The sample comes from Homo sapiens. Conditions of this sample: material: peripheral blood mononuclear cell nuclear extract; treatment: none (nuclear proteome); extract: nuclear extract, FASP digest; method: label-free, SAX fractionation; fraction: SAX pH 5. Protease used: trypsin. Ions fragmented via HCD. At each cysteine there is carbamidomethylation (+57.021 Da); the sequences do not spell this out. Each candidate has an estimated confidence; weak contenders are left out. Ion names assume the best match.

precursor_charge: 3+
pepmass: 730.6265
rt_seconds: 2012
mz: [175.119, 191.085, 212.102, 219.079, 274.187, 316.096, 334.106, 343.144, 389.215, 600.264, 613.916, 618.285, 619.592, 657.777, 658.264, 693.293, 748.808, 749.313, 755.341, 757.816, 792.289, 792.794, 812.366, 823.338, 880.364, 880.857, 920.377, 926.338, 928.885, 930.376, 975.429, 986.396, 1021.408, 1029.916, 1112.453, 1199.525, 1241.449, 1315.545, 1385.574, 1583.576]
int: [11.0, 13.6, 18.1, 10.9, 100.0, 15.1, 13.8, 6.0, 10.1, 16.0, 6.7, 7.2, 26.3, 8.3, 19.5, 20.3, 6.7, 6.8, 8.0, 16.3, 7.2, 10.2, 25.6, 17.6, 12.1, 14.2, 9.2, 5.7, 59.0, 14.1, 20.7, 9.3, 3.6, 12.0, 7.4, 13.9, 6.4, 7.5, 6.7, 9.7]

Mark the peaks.
175.119 [y1 +R] | 274.187 [y2 +V] | 389.215 [y3 +D] | 618.285 [y5 +ND] | 755.341 [y6 +H] | 812.366 [y7 +G] | 975.429 [y8 +Y] | 1199.525 [y10 +SH] | 600.264 [y10++] | 657.777 [y11++ +N[Deamidated]] | 1385.574 [y12 +A] | 693.293 [y12++] | 757.816 [y13++ +E] | 823.338 [y14++ +M] | 880.364 [y15++ +N] | 928.885 [y16++ +P] | 619.592 [y16+++] | 986.396 [y17++ +D] | 1029.916 [y18++ +S] | 219.079 [b2 +MS] | 334.106 [b3 +D] | 748.808 [y13-H2O++] | 920.377 [y16-NH3++] | 1021.408 [y18-NH3++] | 316.096 [b3-H2O] | 191.085 [a2] | 212.102 [int. PN] | 343.144 [int. PNM] | 749.313 [y13-H2O++ 13C]

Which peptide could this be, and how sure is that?
MSDPNMEAN[Deamidated]SHYGHNDDVR [secure, 99%]